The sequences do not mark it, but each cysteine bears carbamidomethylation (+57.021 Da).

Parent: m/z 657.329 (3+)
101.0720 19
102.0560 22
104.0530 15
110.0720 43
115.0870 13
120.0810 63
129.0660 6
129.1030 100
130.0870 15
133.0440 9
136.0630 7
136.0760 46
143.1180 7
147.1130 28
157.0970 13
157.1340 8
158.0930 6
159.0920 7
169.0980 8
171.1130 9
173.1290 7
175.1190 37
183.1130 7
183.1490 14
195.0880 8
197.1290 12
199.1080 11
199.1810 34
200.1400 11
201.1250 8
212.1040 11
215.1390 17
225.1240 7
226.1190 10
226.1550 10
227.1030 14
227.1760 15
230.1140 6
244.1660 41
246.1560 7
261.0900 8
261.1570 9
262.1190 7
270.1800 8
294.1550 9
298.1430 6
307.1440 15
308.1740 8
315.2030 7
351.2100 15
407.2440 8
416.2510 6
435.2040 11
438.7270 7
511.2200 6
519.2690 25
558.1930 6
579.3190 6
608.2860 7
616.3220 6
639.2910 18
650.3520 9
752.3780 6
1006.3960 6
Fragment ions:
101.0720	Q immonium
110.0720	H immonium
120.0810	F immonium
129.1030	y1-H2O
130.0870	y1-NH3
136.0760	Y immonium
143.1180	a2
147.1130	y1
171.1130	b2
261.1570	y2
308.1740	b3
519.2690	b5
616.3220	b6
Interpretation: LGHPNPIQVDDFNYVNK (prob. 90%)
Share of listed intensity explained: 40%; Cleavages seen: 6 of 16; Measured neutral mass: 1968.965 Da

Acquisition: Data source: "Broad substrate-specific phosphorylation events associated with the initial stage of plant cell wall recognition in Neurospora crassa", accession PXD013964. Taxonomy: Neurospora crassa. The protein sample was treated with trypsin for digestion. Spectra were acquired on Q Exactive.